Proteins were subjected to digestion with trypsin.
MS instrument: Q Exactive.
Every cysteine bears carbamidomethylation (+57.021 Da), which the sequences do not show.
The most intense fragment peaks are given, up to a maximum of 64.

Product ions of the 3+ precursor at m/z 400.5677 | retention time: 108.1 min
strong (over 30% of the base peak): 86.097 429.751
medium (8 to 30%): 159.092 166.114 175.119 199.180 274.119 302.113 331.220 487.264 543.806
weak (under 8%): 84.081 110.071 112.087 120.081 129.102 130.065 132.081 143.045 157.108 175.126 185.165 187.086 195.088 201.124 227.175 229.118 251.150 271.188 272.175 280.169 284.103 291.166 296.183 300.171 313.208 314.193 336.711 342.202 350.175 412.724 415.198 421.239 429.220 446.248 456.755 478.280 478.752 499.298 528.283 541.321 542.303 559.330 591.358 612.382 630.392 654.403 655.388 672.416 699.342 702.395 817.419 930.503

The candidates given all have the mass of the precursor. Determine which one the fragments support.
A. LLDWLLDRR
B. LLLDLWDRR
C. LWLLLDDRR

A, sequence LLDWLLDRR.

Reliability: almost certain
Explained peaks:
86.097  imm(L/I)
112.087  imm(R-NH3)
157.108  y1-H2O
159.092  imm(W)
166.114  y2 2+
175.119  y1
199.180  a2
201.124  internal LD-CO
227.175  b2
229.118  internal LD
272.175  internal WL-CO
274.119  internal DW-CO
280.169  y4 2+
300.171  internal WL
302.113  internal DW
313.208  y2-H2O
314.193  y2-NH3
331.220  y2
336.711  y5 2+
342.202  b3
415.198  internal LDW
421.239  y6-NH3 2+
429.220  y3-NH3
429.751  y6 2+
446.248  y3
478.752  y7-NH3 2+
487.264  y7 2+
528.283  b4
541.321  y4-H2O
542.303  y4-NH3
543.806  y8 2+
559.330  y4
654.403  y5-H2O
655.388  y5-NH3
672.416  y5